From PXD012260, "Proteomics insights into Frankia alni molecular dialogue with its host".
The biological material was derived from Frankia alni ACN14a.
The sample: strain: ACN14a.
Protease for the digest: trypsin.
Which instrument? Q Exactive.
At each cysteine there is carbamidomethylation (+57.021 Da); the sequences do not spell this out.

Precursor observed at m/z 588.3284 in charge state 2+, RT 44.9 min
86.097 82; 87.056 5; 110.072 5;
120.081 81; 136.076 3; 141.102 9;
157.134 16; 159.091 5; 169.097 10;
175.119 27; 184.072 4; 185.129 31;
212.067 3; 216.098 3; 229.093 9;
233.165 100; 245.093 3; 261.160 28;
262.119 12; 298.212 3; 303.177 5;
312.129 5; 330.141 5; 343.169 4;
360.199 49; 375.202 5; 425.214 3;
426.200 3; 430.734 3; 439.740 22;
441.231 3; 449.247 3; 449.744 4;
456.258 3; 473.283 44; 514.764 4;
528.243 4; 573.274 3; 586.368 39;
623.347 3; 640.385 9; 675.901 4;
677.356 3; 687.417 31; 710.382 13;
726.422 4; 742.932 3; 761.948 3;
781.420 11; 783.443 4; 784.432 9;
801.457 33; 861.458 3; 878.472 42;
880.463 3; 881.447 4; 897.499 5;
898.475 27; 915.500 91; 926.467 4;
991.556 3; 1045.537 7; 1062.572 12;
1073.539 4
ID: LFNNTLLGQR
Estimated confidence: 0.99
Lower-ranked matches: none
Molecular formula: C52H86N16O15
Theoretical neutral mass: 1174.6459 Da
Explained intensity: 74%
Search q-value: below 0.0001
Precursor neutral mass: 1174.642 Da
Identified fragments: 86.097 -> Imm-L/I | 87.056 -> Imm-N | 120.081 -> Imm-F | 175.119 -> y(1) | 216.098 -> NT internal | 229.093 -> NN internal | 233.165 -> a(2) | 261.160 -> b(2) | 262.119 -> FN internal | 303.177 -> y(2) | 312.129 -> NNT-H2O internal | 330.141 -> NNT internal | 343.169 -> y(3)-NH3 | 360.199 -> y(3) | 375.202 -> b(3) | 449.247 -> y(8)-H2O^2 | 449.744 -> y(8)-NH3^2 | 456.258 -> y(4)-NH3 | 473.283 -> y(4) | 586.368 -> y(5) | 687.417 -> y(6) | 783.443 -> y(7)-H2O | 784.432 -> y(7)-NH3 | 801.457 -> y(7) | 897.499 -> y(8)-H2O | 898.475 -> y(8)-NH3 | 915.500 -> y(8) | 1045.537 -> y(9)-NH3 | 1062.572 -> y(9)
Likely also present: ALLPASSYVVR (2+), giving 185.129 -> b(2) | 298.212 -> b(3) | 623.347 -> y(5) | 710.382 -> y(6) | 781.420 -> y(7) | 878.472 -> y(8) | 991.556 -> y(9)